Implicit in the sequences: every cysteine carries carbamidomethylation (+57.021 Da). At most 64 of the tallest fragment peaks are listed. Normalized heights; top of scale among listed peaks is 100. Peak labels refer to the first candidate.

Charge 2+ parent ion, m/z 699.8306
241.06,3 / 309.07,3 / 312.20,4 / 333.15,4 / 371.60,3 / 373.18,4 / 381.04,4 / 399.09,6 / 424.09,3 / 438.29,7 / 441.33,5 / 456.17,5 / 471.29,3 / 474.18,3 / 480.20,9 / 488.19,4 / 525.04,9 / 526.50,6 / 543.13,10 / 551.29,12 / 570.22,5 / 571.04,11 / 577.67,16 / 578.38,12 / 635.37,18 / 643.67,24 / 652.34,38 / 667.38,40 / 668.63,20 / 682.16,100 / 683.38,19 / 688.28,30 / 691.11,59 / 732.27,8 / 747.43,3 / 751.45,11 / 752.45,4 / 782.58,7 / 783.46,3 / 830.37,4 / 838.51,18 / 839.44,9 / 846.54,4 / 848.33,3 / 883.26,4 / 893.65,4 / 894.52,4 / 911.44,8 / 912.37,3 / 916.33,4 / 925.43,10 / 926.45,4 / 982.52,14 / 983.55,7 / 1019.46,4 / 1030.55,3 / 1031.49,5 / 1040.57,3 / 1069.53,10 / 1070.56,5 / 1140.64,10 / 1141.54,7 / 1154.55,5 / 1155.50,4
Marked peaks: y4 (480.20), y5 (551.29), y6 (652.34), y7 (751.45), y8 (838.51), y9 (925.43), y10 (982.52), y11 (1069.53), y12 (1140.64), y12++ (571.04), b5 (474.18), b8 (747.43), b9 (848.33), y3-H2O (333.15), b2-H2O (241.06), b3-H2O (312.20), b4-H2O (399.09), b5-H2O (456.17), b6-H2O (543.13), b9-H2O (830.37), b11-H2O (1030.55), y6-NH3 or y13++ (635.37), parent-H2O++ (691.11), y7 M+1 (752.45), y8 M+1 (839.44), y9 M+1 (926.45), y10 M+1 (983.55), y11 M+1 (1070.56), y12 M+1 (1141.54)
Leading candidate: EEASGSSVTAEEAK[+4.0251] (almost certain)
Chemical formula: C55H87[2H]4N15O27
Intensity explained: 44%
Cleavages seen: 9 of 13
Taxon: Homo sapiens

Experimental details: The sample was taken from Homo sapiens. Digest: trypsin. Run on LTQ Orbitrap Elite. Fragment tolerance: 0.5 m/z.